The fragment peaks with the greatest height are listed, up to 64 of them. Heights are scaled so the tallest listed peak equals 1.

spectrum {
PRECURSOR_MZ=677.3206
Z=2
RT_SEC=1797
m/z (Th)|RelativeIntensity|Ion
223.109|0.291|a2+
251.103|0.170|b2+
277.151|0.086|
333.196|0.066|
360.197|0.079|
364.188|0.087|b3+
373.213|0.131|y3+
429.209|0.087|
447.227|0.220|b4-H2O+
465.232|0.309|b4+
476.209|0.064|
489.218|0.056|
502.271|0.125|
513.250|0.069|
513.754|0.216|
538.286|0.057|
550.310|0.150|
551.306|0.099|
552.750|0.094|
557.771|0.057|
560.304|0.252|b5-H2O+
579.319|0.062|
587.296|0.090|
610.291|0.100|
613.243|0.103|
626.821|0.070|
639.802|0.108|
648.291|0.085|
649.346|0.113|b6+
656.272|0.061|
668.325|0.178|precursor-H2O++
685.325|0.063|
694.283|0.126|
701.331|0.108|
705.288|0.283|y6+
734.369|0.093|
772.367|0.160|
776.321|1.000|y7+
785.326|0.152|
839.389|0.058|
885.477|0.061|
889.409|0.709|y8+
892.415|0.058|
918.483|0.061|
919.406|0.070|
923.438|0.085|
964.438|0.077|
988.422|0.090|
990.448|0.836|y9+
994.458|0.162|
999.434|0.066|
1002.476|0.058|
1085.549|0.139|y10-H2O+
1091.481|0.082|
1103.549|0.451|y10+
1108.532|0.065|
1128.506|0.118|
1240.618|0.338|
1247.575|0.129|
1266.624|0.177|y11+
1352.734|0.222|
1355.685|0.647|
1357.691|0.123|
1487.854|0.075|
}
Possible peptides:
* SYLTIAC[Carbamidomethyl]GDPEK (99%)
Molecular formula: C58H92N14O21S | Theoretical neutral mass: 1352.6282 Da | Share of listed intensity explained: 50% | Backbone bonds with an ion: 7 of 11 | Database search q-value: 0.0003 | Observed mass: 1352.627 Da | Cleavage: one end was not made by the enzyme | Stretches of unproven order: C7-D9, P10-K12

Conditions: The specimen is from Flavobacterium johnsoniae. The proteins were cleaved with trypsin. Spectrometer: timsTOF Pro.